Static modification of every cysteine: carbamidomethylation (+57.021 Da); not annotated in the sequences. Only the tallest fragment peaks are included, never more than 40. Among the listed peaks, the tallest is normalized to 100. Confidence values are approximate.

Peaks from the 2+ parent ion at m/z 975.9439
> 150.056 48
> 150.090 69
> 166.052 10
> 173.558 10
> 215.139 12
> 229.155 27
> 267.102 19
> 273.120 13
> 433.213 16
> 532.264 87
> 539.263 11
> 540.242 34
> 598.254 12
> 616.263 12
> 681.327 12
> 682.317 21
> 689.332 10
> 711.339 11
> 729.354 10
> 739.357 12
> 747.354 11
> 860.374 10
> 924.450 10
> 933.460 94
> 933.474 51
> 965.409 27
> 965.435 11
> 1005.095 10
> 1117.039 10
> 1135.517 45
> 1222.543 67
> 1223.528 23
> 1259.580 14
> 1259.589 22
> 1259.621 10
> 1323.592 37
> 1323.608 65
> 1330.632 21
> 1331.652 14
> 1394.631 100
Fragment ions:
433.213	y4
689.332	y6 +QQ
965.409	y8 +EM[Oxidation]
1135.517	y10 +GL
1222.543	y11 +S
1323.592	y12 +T
1394.631	y13 +A
747.354	y14++ +V
273.120	b3 +ASN
729.354	b9
1259.589	y12-CH4SO
1330.632	y13-CH4SO
539.263	b7-H2O
540.242	b7-NH3
711.339	b9-H2O
Match: ASNAGGVATSGLEM[Oxidation]QQNSGR
Conf.: fairly confident
Mods: oxidation on M14
Bond coverage: 9 of 19
Measured neutral mass: 1949.873 Da
Residues whose order the peaks leave open: A1-N3, A4-G6, G11-L12, E13-M14, N17-R20

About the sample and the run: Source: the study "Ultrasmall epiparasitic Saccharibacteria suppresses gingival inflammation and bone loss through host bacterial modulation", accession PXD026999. Sample: Schaalia odontolytica. Conditions of this sample: material: cell wall; medium: brain heart infusion (BHI) broth; time: 24 h growth; extract: mutanolysin-released cell wall proteins. Proteins were digested with trypsin. Instrument: Orbitrap Fusion.